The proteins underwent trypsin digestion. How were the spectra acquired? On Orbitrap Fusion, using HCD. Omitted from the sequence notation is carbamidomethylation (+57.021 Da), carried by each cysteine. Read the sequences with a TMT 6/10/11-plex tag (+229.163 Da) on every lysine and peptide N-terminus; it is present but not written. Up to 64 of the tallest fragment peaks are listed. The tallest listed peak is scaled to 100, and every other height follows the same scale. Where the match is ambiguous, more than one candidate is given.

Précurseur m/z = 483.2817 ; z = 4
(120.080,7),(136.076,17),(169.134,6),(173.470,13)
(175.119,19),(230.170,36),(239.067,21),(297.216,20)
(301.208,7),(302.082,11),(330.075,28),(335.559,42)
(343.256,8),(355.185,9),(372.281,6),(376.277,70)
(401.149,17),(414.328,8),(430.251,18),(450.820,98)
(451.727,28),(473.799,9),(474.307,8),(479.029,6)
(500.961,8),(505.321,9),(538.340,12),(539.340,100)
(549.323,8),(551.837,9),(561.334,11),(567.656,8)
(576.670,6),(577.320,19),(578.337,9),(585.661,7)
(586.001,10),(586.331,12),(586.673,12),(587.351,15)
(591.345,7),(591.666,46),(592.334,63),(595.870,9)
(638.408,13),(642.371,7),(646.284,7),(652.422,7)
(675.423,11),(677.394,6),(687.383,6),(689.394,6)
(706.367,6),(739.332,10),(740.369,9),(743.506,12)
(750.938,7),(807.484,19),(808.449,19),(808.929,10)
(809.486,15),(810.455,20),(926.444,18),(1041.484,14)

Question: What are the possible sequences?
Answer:
  AEFYADDKKR	95%

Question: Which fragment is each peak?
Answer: 335.559 (y4+++); 230.170 (cleaved tag); 297.216 (y3+++); 175.119 (y1); 577.320 (b3); 430.251 (b2); 926.444 (b6); 136.076 (imm(Y)); 587.351 (y6-NH3++); 1041.484 (b7); 586.331 (b9+++ 13C); 586.001 (b9+++); 551.837 (y5-NH3++); 740.369 (b4); 595.870 (y6++); 500.961 (y8+++); 549.323 (a3); 750.938 (y8++); 120.080 (imm(F)); 301.208 (b1); 479.029 (precursor-NH3++++); 677.394 (y7++)

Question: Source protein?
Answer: Pherophorin-C2 protein (Q3HTK5), residues 755 to 764 (other genes whose proteins hold it: 2).

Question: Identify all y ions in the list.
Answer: y1, y3, y4, y6, y7 and y8.

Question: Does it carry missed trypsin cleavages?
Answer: The missed-cleavage count is 2, with no cut after K8 and K9.

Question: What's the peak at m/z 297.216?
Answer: The signal at m/z 297.216 is annotated y3+++: the last 3 residues (KKR), charge 3+.